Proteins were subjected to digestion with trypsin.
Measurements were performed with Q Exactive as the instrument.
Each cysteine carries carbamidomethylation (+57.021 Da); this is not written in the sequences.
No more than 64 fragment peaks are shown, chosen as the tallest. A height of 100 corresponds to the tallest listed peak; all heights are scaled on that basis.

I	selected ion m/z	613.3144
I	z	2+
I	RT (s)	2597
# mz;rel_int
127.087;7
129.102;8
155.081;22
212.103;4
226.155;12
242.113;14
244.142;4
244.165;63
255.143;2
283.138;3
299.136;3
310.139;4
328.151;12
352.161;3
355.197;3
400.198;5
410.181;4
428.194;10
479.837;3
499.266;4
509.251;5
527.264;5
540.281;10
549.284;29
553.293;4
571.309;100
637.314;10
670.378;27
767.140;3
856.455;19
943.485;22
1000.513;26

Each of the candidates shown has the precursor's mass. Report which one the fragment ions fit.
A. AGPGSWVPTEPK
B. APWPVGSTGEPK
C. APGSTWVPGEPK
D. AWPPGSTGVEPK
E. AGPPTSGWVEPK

Candidate A.

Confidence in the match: 99%
Fragment matches: 571.309: y5, 244.165: y2, 549.284: y10²⁺, 670.378: y6, 1000.513: y9, 155.081: GP internal, 943.485: y8, 856.455: y7, 242.113: PGS internal, 328.151: PTE internal, 226.155: y2-H2O, 637.314: b7-H2O, 540.281: y10-H2O²⁺, 428.194: PGSW internal, 129.102: y1-H2O, 127.087: GP-CO internal, 527.264: PGSWV internal, 310.139: PTE-H2O internal, 212.103: GPG internal, 553.293: y5-H2O, 355.197: y3-H2O, 283.138: b4, 352.161: b5-H2O, 299.136: GPGS internal, 255.143: a4